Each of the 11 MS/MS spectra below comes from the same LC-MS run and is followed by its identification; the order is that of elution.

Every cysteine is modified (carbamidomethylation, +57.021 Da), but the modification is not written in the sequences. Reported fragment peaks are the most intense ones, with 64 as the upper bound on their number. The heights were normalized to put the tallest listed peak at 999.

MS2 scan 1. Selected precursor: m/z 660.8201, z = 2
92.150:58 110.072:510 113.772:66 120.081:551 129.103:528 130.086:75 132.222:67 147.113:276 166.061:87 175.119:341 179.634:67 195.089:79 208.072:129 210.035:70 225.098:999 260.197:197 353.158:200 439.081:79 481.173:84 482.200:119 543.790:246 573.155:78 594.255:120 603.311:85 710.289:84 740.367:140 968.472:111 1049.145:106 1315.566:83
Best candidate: SHQEVHNGGDLK (prob. 0.99)
Calculated mass: 1319.6218 Da | Bonds covered: 7 of 11 | Order taken from the database: S1-H2, N7-D10
Matched peaks: 147.113 (y1+ +K), 260.197 (y2+ +L), 603.311 (y6+), 740.367 (y7+ +H), 968.472 (y9+ +EV), 225.098 (b2+ +SH), 353.158 (b3+ +Q), 482.200 (b4+ +E), 129.103 (y1-H2O+), 130.086 (y1-NH3+), 110.072 (imm H)

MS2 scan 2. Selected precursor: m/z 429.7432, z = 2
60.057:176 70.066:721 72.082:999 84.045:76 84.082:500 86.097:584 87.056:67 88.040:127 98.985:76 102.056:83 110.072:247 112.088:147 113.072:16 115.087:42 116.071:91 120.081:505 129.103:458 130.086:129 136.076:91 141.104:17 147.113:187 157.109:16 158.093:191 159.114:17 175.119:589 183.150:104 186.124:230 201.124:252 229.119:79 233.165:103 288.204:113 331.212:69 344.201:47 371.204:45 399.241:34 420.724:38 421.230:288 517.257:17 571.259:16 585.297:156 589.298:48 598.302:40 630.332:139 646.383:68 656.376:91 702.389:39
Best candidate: RLEEGVR (prob. 0.99)
Calculated mass: 857.4719 Da | Bonds covered: 6 of 6 | Order taken from the database: none
Matched peaks: 175.119 (y1+ +R), 331.212 (y3+ +GV), 589.298 (y5+ +EE), 702.389 (y6+ +L), 399.241 (b3+ +RLE), 585.297 (b5+ +EG), 157.109 (y1-H2O+), 158.093 (y1-NH3+), 421.230 (precursor-NH3++), 72.082 (imm V), 84.045 (imm E-H2O), 86.097 (imm L/I), 102.056 (imm E), 112.088 (imm R-NH3)

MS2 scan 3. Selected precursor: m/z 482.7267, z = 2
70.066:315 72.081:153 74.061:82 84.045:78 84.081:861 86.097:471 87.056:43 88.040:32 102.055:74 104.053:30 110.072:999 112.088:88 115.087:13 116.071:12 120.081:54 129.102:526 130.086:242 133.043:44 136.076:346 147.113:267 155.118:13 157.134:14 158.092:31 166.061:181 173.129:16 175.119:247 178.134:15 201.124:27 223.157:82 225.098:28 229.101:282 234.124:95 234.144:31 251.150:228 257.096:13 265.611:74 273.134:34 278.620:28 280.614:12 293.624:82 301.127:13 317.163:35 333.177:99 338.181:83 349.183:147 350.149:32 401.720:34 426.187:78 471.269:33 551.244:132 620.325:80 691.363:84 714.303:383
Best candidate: LHYSDSSR (prob. 0.99)
Calculated mass: 963.4410 Da | Bonds covered: 5 of 7 | Order taken from the database: S4-D5
Matched peaks: 175.119 (y1+ +R), 349.183 (y3+ +SS), 551.244 (y5+ +SD), 714.303 (y6+ +Y), 426.187 (y7++ +H), 251.150 (b2+ +LH), 158.092 (y1-NH3+), 223.157 (a2+), 273.134 (HY-CO internal), 301.127 (HY internal), 86.097 (imm L/I), 88.040 (imm D), 110.072 (imm H), 112.088 (imm R-NH3), 136.076 (imm Y)

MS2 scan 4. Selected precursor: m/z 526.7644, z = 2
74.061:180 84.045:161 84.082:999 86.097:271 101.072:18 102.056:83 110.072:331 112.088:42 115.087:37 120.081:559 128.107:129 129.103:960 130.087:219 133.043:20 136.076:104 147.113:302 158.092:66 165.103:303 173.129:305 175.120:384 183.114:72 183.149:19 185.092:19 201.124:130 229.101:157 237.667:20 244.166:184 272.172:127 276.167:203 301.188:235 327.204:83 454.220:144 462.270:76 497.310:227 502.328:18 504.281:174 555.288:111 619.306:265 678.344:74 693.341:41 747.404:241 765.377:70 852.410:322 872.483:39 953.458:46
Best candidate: VTSSSESLSR (prob. 0.99)
Calculated mass: 1051.5146 Da | Bonds covered: 6 of 9 | Order taken from the database: S5-E6, S7-S9
Matched peaks: 175.120 (y1+ +R), 462.270 (y4+ +SLS), 678.344 (y6+ +SE), 765.377 (y7+ +S), 852.410 (y8+ +S), 953.458 (y9+ +T), 201.124 (b2+ +VT), 158.092 (y1-NH3+), 183.114 (b2-H2O+), 173.129 (a2+), 74.061 (imm T), 84.045 (imm E-H2O), 86.097 (imm L/I), 102.056 (imm E), 112.088 (imm R-NH3)

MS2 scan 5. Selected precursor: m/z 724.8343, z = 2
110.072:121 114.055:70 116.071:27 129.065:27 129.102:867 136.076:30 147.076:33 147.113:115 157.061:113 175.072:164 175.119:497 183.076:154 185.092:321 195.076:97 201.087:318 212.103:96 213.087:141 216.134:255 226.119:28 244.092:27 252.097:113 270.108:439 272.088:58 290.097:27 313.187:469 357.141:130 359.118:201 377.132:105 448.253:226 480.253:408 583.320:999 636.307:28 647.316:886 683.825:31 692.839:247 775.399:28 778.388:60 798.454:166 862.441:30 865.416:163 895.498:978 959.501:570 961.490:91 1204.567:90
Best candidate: (ac)-ASSSDPSKPVM(ox)ER (prob. 0.90)
Calculated mass: 1447.6613 Da | Bonds covered: 7 of 12 | Order taken from the database: S3-D5, P9-E12
Matched peaks: 175.119 (y1+ +R), 647.316 (y5+), 775.399 (y6+ +K), 862.441 (y7+ +S), 959.501 (y8+ +P), 480.253 (y8++), 114.055 (b1+ +(ac)-A), 201.087 (b2+ +S), 583.320 (y5-CH4SO+), 895.498 (y8-CH4SO+), 448.253 (y8-CH4SO++), 183.076 (b2-H2O+), 270.108 (b3-H2O+), 357.141 (b4-H2O+), 692.839 (precursor-CH4SO++), 272.088 (SSD-H2O internal), 290.097 (SSD internal), 313.187 (PSK internal), 377.132 (SSSD internal)

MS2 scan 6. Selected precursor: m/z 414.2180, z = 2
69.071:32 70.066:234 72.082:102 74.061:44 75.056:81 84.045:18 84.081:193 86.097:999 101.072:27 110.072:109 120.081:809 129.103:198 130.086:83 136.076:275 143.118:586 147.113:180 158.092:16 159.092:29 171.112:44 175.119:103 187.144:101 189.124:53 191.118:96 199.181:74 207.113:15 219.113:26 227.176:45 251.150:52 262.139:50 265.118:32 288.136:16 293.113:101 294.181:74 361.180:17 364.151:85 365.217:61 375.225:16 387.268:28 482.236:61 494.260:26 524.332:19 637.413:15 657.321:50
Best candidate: GIYEAFK (prob. 0.99)
Calculated mass: 826.4225 Da | Bonds covered: 5 of 6 | Order taken from the database: G1-I2
Matched peaks: 147.113 (y1+ +K), 294.181 (y2+ +F), 365.217 (y3+ +A), 494.260 (y4+ +E), 657.321 (y5+ +Y), 171.112 (b2+ +GI), 129.103 (y1-H2O+), 130.086 (y1-NH3+), 143.118 (a2+), 191.118 (AF-CO internal), 219.113 (AF internal), 265.118 (YE-CO internal), 293.113 (YE internal), 364.151 (YEA internal), 84.045 (imm E-H2O), 84.081 (imm K-NH3), 86.097 (imm L/I), 120.081 (imm F), 136.076 (imm Y)

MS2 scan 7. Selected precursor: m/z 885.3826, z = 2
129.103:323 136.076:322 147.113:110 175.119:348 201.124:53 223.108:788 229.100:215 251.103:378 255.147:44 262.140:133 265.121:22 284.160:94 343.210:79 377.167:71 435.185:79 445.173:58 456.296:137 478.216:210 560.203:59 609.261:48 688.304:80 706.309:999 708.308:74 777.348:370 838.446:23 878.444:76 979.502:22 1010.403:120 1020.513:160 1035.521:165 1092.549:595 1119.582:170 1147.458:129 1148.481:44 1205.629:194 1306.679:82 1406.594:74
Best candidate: SYIDEDGNVAPMTDDK (prob. 0.99)
Calculated mass: 1768.7462 Da | Bonds covered: 8 of 15 | Order taken from the database: S1-Y2, I3-V9
Matched peaks: 147.113 (y1+ +K), 262.140 (y2+ +D), 377.167 (y3+ +D), 478.216 (y4+ +T), 609.261 (y5+ +M), 706.309 (y6+ +P), 777.348 (y7+ +A), 251.103 (b2+ +SY), 129.103 (y1-H2O+), 688.304 (y6-H2O+), 223.108 (a2+), 229.100 (PM internal), 560.203 (PMTDD internal), 136.076 (imm Y)

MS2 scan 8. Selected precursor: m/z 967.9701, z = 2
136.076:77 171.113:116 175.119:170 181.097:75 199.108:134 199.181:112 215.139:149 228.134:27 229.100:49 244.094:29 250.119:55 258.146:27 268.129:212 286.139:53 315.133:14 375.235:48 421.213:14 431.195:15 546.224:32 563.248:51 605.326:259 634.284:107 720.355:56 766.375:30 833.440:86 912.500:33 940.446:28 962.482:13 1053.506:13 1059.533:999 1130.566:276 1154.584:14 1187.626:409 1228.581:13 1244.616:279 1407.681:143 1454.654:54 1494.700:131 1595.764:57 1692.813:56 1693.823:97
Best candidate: EIPTSYNAPELDTESLR (prob. 0.99)
Calculated mass: 1933.9269 Da | Bonds covered: 13 of 16 | Order taken from the database: E1-I2, T13-E14, S15-L16
Matched peaks: 175.119 (y1+ +R), 375.235 (y3+ +SL), 605.326 (y5+ +TE), 720.355 (y6+ +D), 833.440 (y7+ +L), 962.482 (y8+ +E), 1059.533 (y9+ +P), 1130.566 (y10+ +A), 1244.616 (y11+ +N), 1407.681 (y12+ +Y), 1494.700 (y13+ +S), 1595.764 (y14+ +T), 1692.813 (y15+ +P), 215.139 (a2+), 171.113 (PT-CO internal), 181.097 (PT-H2O internal), 199.108 (PT internal), 268.129 (PTS-H2O internal), 286.139 (PTS internal), 563.248 (PTSYN internal), 634.284 (PTSYNA internal), 136.076 (imm Y), 1693.823 (y15+ isotope)

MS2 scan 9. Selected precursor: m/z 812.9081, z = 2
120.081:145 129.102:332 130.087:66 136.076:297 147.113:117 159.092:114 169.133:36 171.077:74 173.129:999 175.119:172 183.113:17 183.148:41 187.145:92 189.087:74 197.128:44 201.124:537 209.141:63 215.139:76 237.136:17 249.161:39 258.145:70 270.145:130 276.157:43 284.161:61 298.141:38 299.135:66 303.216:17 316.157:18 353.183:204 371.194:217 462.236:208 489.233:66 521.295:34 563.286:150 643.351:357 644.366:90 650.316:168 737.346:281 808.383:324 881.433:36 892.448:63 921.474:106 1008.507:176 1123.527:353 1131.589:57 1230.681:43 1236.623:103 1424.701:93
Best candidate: SISTIDSLASSTWEK (prob. 0.99)
Calculated mass: 1623.7992 Da | Bonds covered: 12 of 14 | Order taken from the database: S1-I2, S3-T4
Matched peaks: 147.113 (y1+ +K), 276.157 (y2+ +E), 462.236 (y3+ +W), 563.286 (y4+ +T), 650.316 (y5+ +S), 737.346 (y6+ +S), 808.383 (y7+ +A), 921.474 (y8+ +L), 1008.507 (y9+ +S), 1123.527 (y10+ +D), 1236.623 (y11+ +I), 1424.701 (y13+ +ST), 201.124 (b2+ +SI), 129.102 (y1-H2O+), 130.087 (y1-NH3+), 258.145 (y2-H2O+), 183.113 (b2-H2O+), 270.145 (b3-H2O+), 371.194 (b4-H2O+), 173.129 (a2+), 171.077 (ST-H2O internal), 187.145 (TI-CO internal), 189.087 (ST internal), 197.128 (TI-H2O internal), 215.139 (TI internal), 159.092 (imm W)

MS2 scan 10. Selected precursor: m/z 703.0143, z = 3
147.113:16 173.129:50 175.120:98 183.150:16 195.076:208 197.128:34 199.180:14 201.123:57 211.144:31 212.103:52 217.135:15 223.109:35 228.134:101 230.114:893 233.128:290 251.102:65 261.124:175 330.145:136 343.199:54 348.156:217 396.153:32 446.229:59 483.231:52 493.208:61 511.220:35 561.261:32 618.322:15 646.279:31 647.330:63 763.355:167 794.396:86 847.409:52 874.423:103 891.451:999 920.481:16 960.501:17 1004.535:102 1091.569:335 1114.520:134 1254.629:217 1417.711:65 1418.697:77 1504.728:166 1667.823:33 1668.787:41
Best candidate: TQLPYSYYSLPFCRPSK (prob. 0.99)
Calculated mass: 2106.0244 Da | Bonds covered: 10 of 16 | Order taken from the database: T1-Q2, P4-Y5, S6-Y7, C13-S16
Matched peaks: 147.113 (y1+ +K), 647.330 (y5+), 794.396 (y6+ +F), 891.451 (y7+ +P), 446.229 (y7++), 1004.535 (y8+ +L), 1091.569 (y9+ +S), 1254.629 (y10+ +Y), 1504.728 (y12+ +SY), 230.114 (b2+ +TQ), 343.199 (b3+ +L), 874.423 (y7-NH3+), 212.103 (b2-H2O+), 173.129 (SL-CO internal), 183.150 (LP-CO internal), 201.123 (SL internal), 211.144 (LP internal), 223.109 (YS-CO internal), 233.128 (PY-CO internal), 251.102 (YS internal), 261.124 (PY internal), 330.145 (PYS-H2O internal), 348.156 (PYS internal), 511.220 (PYSY internal), 561.261 (PFCR internal)

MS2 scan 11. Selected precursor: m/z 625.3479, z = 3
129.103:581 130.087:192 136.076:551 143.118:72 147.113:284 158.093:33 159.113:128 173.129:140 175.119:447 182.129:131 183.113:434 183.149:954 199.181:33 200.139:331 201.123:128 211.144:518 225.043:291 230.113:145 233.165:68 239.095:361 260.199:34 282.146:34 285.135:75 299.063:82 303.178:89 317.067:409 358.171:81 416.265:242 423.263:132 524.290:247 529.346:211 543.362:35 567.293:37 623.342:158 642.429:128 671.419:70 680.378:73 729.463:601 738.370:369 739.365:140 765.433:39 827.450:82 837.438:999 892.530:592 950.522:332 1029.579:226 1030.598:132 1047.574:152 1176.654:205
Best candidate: QVTQQIFHYSLIIAGR (prob. 0.99)
Calculated mass: 1873.0210 Da | Bonds covered: 9 of 15 | Order taken from the database: Q1-I6, A14-G15
Matched peaks: 175.119 (y1+ +R), 303.178 (y3+ +AG), 416.265 (y4+ +I), 529.346 (y5+ +I), 642.429 (y6+ +L), 729.463 (y7+ +S), 892.530 (y8+ +Y), 1029.579 (y9+ +H), 1176.654 (y10+ +F), 158.093 (y1-NH3+), 567.293 (b5-H2O+), 680.378 (b6-H2O+), 827.450 (b7-H2O+), 200.139 (a2+), 358.171 (TQQ internal), 136.076 (imm Y)

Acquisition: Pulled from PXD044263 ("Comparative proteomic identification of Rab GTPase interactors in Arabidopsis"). Organism of origin: Arabidopsis thaliana. Liquid-grown seedling roots treated with NAA; DTSSP crosslinking, microsome solubilisation in CHAPS, anti-GFP magnetic bead co-IP; short SDS-PAGE, in-gel trypsin digestion; C18 nanoLC 60 min gradient, Q Exactive HF, top-12 HCD. The sample: strain: Col-0; material: roots; treatment: naphthyl acetic acid; dose: 5 µM; time: 3 days after treatment (17 days growth); medium: 0.3x Murashige and Skoog, 1% sucrose, liquid; extract: anti-GFP co-immunoprecipitation of crosslinked microsomes. The digest was prepared with trypsin.